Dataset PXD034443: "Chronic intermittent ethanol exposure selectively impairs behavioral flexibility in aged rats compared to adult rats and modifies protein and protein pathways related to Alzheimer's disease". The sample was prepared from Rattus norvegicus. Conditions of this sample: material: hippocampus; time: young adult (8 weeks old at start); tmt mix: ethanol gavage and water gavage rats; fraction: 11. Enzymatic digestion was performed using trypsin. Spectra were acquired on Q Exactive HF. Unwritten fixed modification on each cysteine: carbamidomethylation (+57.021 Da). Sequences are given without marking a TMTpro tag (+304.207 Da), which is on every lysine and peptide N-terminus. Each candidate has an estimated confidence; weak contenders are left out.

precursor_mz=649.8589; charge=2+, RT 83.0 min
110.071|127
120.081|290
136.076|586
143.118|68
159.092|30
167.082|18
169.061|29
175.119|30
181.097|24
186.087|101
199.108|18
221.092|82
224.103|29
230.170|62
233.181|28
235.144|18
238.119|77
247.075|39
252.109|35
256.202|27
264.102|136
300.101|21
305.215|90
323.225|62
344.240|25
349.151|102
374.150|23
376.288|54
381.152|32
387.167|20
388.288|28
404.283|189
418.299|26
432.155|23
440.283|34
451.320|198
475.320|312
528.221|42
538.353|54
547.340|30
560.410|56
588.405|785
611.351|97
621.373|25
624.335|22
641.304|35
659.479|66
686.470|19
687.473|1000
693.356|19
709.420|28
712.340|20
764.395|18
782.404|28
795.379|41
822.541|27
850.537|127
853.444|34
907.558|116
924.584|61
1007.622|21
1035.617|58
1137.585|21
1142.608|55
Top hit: VALVYGQMN (0.99)
PTMs: only the fixed ones
Calculated monoisotopic mass: 1297.7025 Da
Backbone bonds with an ion: 7 of 8
Measured neutral mass: 1297.703 Da
Specificity: one end was not made by the enzyme
Explained peaks:
Y immonium: 136.076
internal GQ: 186.087
internal YG: 221.092
y2-NH3: 247.075
y2: 264.102
cleaved tag: 305.215
internal YGQ: 349.151
y3-H2O: 374.150
a1: 376.288
b1: 404.283
y4-NH3: 432.155
b2: 475.320
a3: 560.410
b3: 588.405
a4: 659.479
b4: 687.473
a5: 822.541
b5: 850.537
b6: 907.558
a7: 1007.622
b7: 1035.617